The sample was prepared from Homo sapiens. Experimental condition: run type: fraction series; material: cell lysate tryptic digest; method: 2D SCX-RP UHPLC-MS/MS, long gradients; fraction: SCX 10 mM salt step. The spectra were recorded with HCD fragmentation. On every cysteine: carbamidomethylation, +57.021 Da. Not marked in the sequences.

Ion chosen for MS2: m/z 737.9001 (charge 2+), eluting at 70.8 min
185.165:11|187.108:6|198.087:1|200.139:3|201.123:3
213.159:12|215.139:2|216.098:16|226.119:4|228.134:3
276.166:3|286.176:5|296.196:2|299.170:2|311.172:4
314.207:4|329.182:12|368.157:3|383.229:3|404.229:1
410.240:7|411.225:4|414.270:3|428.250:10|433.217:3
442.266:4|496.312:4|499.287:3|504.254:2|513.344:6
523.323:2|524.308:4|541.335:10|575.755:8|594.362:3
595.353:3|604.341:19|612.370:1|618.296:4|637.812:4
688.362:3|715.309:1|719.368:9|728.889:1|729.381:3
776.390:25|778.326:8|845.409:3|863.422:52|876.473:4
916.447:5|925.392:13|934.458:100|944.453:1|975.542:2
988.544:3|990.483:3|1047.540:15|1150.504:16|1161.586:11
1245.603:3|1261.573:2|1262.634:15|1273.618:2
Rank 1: VLTNIASGN[+0.9840]SLQTR
Probability correct: 99%
Mods: deamidation on N9; Chemical formula: C61H107N19O23; Mass error: +4.7 ppm; Protein: Importin subunit alpha-5 (KPNA1, P52294); Residues: 150-163; Organism: Homo sapiens; Measured neutral mass: 1473.786 Da; Stretches of unproven order: S10-L11, T13-R14
Fragment annotation: y(9)+ = 934.46, y(8)+ = 863.42, y(7)+ = 776.39, y(5)+ = 604.34, internal TN = 216.10, y(10)+ = 1047.54, y(12)+ = 1262.63, internal LTN = 329.18, b(2)+ = 213.16, a(2)+ = 185.17, y(11)+ = 1161.59, b(5)+ = 541.34, b(4)+ = 428.25, y(6)+ = 719.37, b(4)-H2O+ = 410.24, y(9)-H2O+ = 916.45, b(3)+ = 314.21, internal LTNI = 442.27, b(5)-NH3+ = 524.31, b(4)-NH3+ = 411.23, internal LTN-H2O = 311.17, b(6)-H2O+ = 594.36, internal SL = 201.12, y(2)+ = 276.17, internal NI = 228.13, precursor-NH3++ = 729.38, y(13)++ = 688.36, y(12)-NH3+ = 1245.60, internal NI-CO = 200.14, y(8)-H2O+ = 845.41, internal NIA = 299.17, internal LT = 215.14, b(5)-H2O+ = 523.32, b(3)-H2O+ = 296.20, y(3)+ = 404.23, precursor-H2O++ = 728.89, b(6)+ = 612.37, internal TN-H2O = 198.09